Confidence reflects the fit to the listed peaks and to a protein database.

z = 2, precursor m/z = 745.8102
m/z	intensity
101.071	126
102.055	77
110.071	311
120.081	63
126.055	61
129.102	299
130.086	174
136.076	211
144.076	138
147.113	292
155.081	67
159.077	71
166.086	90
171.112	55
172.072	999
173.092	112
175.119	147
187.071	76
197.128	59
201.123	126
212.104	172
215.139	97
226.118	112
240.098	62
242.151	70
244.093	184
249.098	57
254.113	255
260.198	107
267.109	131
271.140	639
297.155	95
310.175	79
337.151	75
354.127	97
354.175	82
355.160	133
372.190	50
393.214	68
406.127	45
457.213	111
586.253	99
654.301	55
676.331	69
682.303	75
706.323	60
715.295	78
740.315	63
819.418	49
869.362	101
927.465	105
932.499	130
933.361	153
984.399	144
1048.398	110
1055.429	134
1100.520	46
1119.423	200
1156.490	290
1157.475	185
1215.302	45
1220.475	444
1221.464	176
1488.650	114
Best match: NGVTADSMEEM[+15.9949]YK
Estimated confidence: 0.99
Chemical formula: C60H95N15O25S2
Theoretical neutral mass: 1489.6065 Da
Share of listed intensity explained: 59%
Bond coverage: 10 of 12
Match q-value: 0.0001
Protein match: Large ribosomal subunit protein uL18 (rpl5b, Q6IQB1)
Position in protein: 229-241
Organism: Danio rerio
Residues whose order the peaks leave open: N1-G2, S7-M8
Assignments: 147.113 y1 | 310.175 y2 | 457.213 y3 | 586.253 y4 | 715.295 y5 | 933.361 y7 | 1048.398 y8 | 1119.423 y9 | 1220.475 y10 | 172.072 b2 | 271.140 b3 | 372.190 b4 | 129.102 y1-18 | 130.086 y1-17 | 393.214 y3-64 | 984.399 y8-64 | 1055.429 y9-64 | 254.113 b3-17 | 354.175 b4-18 | 355.160 b4-17 | 144.076 a2 | 155.081 internal TA-18 | 159.077 internal AD-28 | 173.092 internal TA | 187.071 internal AD | 201.123 internal VT | 406.127 internal EEM[+15.9949] | 102.055 imm. E | 136.076 imm. Y

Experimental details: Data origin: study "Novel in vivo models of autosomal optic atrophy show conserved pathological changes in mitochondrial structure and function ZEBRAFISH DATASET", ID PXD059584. In terms of species, the sample is from Danio rerio. Sample conditions: material: larval heads. The proteins had been digested by trypsin. What were the spectra measured on? Q Exactive. The peak lists were processed by MaxQuant, which moves fragments of known charge to their 1+ m/z.